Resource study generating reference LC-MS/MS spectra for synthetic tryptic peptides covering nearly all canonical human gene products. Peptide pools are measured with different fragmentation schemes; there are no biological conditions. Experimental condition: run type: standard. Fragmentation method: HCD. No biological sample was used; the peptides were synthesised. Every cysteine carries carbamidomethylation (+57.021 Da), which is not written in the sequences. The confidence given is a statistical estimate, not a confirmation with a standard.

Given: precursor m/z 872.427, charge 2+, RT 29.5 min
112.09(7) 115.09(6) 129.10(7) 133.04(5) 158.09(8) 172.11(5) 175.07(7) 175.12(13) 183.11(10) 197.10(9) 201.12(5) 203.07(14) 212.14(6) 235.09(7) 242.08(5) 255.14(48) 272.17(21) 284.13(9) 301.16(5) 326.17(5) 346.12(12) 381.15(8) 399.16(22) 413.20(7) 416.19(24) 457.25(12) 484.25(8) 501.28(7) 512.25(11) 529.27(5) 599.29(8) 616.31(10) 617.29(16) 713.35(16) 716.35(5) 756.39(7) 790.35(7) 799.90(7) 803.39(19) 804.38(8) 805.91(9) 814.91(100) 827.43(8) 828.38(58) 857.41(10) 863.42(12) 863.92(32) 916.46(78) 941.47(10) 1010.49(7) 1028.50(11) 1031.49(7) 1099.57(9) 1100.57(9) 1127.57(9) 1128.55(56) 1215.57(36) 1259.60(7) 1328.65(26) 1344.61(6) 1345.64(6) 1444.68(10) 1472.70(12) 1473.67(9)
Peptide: DSGRLSPDLSVCGQPR
Match probability: 0.99
Theoretical neutral mass: 1742.8370 Da
Explained intensity: 86%
Peak assignments:
ion	m/z
imm(R-NH3)	112.09
imm(C(cam))	133.04
y1-NH3	158.09
a2	175.07
y1	175.12
internal-LS-H2O	183.11
internal-LS	201.12
b2	203.07
b3-H2O	242.08
y2-NH3	255.14
y2	272.17
internal-SGR	301.16
internal-CGQ	346.12
b4-NH3	399.16
internal-LSPD	413.20
b4	416.19
y4	457.25
a5	501.28
b5-NH3	512.25
b5	529.27
b6-NH3	599.29
b6	616.31
y5	617.29
b7	713.35
y6	716.35
y7	803.39
y15-H2O++	805.91
y15++	814.91
b8	828.38
p-H2O++	863.42
p-NH3++	863.92
y8	916.46
b9	941.47
b10-H2O	1010.49
b10	1028.50
y9	1031.49
a11	1099.57
a11 M+1	1100.57
b11	1127.57
y10	1128.55
y11	1215.57
y12	1328.65
b13	1344.61
a14	1444.68
b14	1472.70